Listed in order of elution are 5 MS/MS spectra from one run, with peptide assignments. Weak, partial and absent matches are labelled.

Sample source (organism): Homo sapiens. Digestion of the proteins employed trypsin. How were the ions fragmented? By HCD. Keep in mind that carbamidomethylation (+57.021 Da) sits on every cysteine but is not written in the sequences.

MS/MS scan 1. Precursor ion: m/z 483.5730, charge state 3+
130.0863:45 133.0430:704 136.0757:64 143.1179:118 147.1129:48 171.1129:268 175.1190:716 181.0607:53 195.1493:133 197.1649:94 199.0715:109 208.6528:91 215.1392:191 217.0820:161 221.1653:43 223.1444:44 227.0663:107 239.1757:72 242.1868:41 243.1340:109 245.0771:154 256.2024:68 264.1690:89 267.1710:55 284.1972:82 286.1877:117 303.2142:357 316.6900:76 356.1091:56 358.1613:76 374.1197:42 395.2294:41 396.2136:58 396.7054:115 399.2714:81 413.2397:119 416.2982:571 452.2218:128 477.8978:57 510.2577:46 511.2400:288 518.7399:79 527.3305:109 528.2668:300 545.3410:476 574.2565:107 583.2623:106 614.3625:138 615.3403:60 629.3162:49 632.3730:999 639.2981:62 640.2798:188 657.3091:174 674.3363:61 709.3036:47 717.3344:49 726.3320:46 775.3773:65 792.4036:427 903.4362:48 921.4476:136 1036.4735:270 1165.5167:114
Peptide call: [Acetyl]-KLEDECSELKR
Confidence: secure
Also possible: none close
Share of listed intensity explained: 92% | Protein match: Myosin-7 (MYH7, P12883) | Protein positions: 942-952 | Organism: Homo sapiens | Precursor neutral mass: 1447.697 Da
Fragment matches: imm C(cam) (133.0430), a1 (143.1179), b1 (171.1129), y1 (175.1190), SE-H2O internal (199.0715), y3^2+ (208.6528), LE-CO internal (215.1392), SE internal (217.0820), ED-H2O internal (227.0663), LK internal (242.1868), LE internal (243.1340), ED internal (245.0771), a2 (256.2024), y4-H2O^2+ (264.1690), b2-NH3 (267.1710), b2 (284.1972), y2-NH3 (286.1877), y2 (303.2142), y5^2+ (316.6900), EDE-H2O internal (356.1091), LED internal (358.1613), EDE internal (374.1197), b3-H2O (395.2294), b3-NH3 (396.2136), y6^2+ (396.7054), y3-NH3 (399.2714), b3 (413.2397), y3 (416.2982), y7-H2O^2+ (452.2218), p-NH3^3+ (477.8978), b4-H2O (510.2577), b4-NH3 (511.2400), y8^2+ (518.7399), y4-H2O (527.3305), b4 (528.2668), y4 (545.3410), y9-H2O^2+ (574.2565), y9^2+ (583.2623), y5-H2O (614.3625), y5-NH3 (615.3403), a5 (629.3162), y5 (632.3730), b5-H2O (639.2981), b5-NH3 (640.2798), b5 (657.3091), y6-NH3 (775.3773), y6 (792.4036), y7-H2O (903.4362), y7 (921.4476), y8 (1036.4735), y9 (1165.5167)

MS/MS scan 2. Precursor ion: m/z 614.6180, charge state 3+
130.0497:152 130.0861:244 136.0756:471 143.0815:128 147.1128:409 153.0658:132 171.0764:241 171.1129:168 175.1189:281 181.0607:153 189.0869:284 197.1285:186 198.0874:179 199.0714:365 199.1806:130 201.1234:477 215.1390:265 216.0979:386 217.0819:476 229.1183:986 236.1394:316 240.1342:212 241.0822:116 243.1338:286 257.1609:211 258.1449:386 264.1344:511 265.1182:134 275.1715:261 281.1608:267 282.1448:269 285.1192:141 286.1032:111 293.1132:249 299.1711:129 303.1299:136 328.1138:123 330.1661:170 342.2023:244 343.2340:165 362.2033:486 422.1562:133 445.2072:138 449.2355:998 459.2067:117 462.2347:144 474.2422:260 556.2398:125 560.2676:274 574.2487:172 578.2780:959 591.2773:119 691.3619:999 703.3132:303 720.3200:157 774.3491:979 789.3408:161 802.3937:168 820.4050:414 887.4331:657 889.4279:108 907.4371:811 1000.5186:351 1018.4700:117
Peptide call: [Acetyl]-QKYEESQSELESSQK
Confidence: secure
Also possible: none close
Share of listed intensity explained: 64% | Precursor neutral mass: 1840.832 Da
Fragment matches: y1-NH3 (130.0861), imm Y (136.0756), a1 (143.0815), y1 (147.1128), b1 (171.0764), ES-CO internal (189.0869), SQ-H2O internal (198.0874), ES-H2O internal (199.0714), EL-CO internal (215.1390), SQ internal (216.0979), ES internal (217.0819), EL internal (243.1338), y2-H2O (257.1609), y2-NH3 (258.1449), YE-CO internal (265.1182), y2 (275.1715), b2-H2O (281.1608), b2-NH3 (282.1448), SQS-H2O internal (285.1192), YE internal (293.1132), b2 (299.1711), SQS internal (303.1299), SEL internal (330.1661), y3 (362.2033), YEE internal (422.1562), b3-NH3 (445.2072), y4 (449.2355), b7-H2O^2+ (459.2067), b3 (462.2347), y5-H2O (560.2676), b4-NH3 (574.2487), y5 (578.2780), b4 (591.2773), y6 (691.3619), b5 (720.3200), b6-H2O (789.3408), y7-H2O (802.3937), y7 (820.4050), y8-H2O (889.4279), y8 (907.4371), y9-NH3 (1018.4700)

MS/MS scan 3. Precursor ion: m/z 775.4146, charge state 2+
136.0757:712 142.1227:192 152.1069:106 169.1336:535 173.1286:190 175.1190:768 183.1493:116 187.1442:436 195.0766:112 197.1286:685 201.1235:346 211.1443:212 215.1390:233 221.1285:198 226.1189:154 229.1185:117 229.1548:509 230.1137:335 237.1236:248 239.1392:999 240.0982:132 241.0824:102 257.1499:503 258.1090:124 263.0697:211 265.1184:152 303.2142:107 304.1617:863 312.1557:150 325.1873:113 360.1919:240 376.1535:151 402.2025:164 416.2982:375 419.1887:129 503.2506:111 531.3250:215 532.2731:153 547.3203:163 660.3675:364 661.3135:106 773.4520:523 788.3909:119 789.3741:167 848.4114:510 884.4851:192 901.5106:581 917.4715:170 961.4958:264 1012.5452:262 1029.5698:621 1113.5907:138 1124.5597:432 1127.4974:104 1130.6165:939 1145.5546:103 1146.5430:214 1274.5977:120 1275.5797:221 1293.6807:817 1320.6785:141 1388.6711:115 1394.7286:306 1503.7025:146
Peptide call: [Acetyl]-LTYTQQLEDLKR
Confidence: secure
Also possible: none close
Share of listed intensity explained: 55% | Protein match: Myosin-7 (MYH7, P12883) | Protein positions: 1306-1317 | Organism: Homo sapiens | Precursor neutral mass: 1548.815 Da
Fragment matches: imm Y (136.0757), y1 (175.1190), DL-CO internal (201.1235), DL internal (229.1185), a2 (229.1548), TQ internal (230.1137), TY-CO internal (237.1236), b2-H2O (239.1392), b2 (257.1499), TY internal (265.1184), y2 (303.2142), b3-H2O (402.2025), y3 (416.2982), b4-H2O (503.2506), y4 (531.3250), y5 (660.3675), y6 (773.4520), y7-NH3 (884.4851), y7 (901.5106), y8-NH3 (1012.5452), y8 (1029.5698), y9-NH3 (1113.5907), y9 (1130.6165), y10 (1293.6807), y11 (1394.7286)

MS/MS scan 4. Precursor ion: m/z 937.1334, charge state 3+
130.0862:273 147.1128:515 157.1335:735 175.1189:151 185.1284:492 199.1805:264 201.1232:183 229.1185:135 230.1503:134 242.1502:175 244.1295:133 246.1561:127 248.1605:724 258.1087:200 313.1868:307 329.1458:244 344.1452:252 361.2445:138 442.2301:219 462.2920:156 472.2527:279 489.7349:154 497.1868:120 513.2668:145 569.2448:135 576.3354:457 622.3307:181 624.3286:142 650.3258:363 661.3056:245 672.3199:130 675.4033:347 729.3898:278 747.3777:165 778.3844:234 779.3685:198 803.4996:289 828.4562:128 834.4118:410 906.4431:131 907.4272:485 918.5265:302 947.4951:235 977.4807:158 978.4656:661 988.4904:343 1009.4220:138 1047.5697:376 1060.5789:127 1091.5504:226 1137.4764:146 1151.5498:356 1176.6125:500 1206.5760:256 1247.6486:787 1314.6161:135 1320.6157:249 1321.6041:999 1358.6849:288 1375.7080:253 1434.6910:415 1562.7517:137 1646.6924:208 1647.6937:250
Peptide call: ALQEAHQ[Deamidated]QALDDLQAEEDKVNTLTK
Confidence: uncertain
Also possible: ALQEAHQQ[Deamidated]ALDDLQAEEDKVNTLTK, uncertain
The site of the modification is ambiguous.
Protein match: Myosin-7 (MYH7, P12883) | Protein positions: 998-1022 | Organism: Homo sapiens | Precursor neutral mass: 2808.378 Da
Fragment matches (best match): y1-NH3 (130.0862), y1 (147.1128), a2 (157.1335), b2 (185.1284), LD-CO internal (201.1232), LD internal (229.1185), y2-H2O (230.1503), LQ internal (242.1502), DK internal (244.1295), y2 (248.1605), QE internal (258.1087), b3 (313.1868), QEA internal (329.1458), LDD internal (344.1452), y3 (361.2445), b4 (442.2301), y4 (462.2920), b9^2+ (489.7349), b5 (513.2668), y5 (576.3354), a6 (622.3307), y11^2+ (624.3286), b6 (650.3258), b12^2+ (661.3056), y6 (675.4033), b7 (779.3685), y7 (803.4996), b8 (907.4272), y8 (918.5265), b9 (978.4656), y9 (1047.5697), b10 (1091.5504), y10 (1176.6125), b11 (1206.5760), y11 (1247.6486), b12 (1321.6041), y12-NH3 (1358.6849), y12 (1375.7080), b13 (1434.6910), b14 (1562.7517)

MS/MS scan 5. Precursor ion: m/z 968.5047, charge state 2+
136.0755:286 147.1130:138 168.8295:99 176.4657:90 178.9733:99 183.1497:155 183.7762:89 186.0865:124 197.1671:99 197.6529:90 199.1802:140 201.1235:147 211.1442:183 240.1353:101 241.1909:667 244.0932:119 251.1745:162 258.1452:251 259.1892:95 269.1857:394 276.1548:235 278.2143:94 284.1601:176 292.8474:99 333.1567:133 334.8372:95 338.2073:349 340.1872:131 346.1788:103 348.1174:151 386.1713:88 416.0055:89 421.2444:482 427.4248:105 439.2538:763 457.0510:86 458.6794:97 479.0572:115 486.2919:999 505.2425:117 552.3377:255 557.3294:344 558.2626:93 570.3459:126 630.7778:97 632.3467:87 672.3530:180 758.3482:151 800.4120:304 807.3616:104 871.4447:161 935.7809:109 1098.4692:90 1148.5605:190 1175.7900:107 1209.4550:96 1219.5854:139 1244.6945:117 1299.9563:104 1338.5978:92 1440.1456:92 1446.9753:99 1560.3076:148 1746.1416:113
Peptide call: [Acetyl]-LLSTLFANYAGADAPIEK
Confidence: secure
Also possible: none close
Share of listed intensity explained: 61% | Protein match: Myosin-7 (MYH7, P12883) | Protein positions: 616-633 | Organism: Homo sapiens | Precursor neutral mass: 1934.995 Da
Fragment matches: imm Y (136.0755), y1 (147.1130), PI-CO internal (183.1497), AN internal (186.0865), LS internal (201.1235), PI internal (211.1442), a2 (241.1909), GAD internal (244.0932), b2-H2O (251.1745), y2-H2O (258.1452), b2 (269.1857), y2 (276.1548), FAN internal (333.1567), b3-H2O (338.2073), PIE internal (340.1872), b4-H2O (439.2538), y4 (486.2919), b5-H2O (552.3377), y5 (557.3294), b5 (570.3459), y6 (672.3530), y8 (800.4120), y9 (871.4447), y11 (1148.5605), y12 (1219.5854)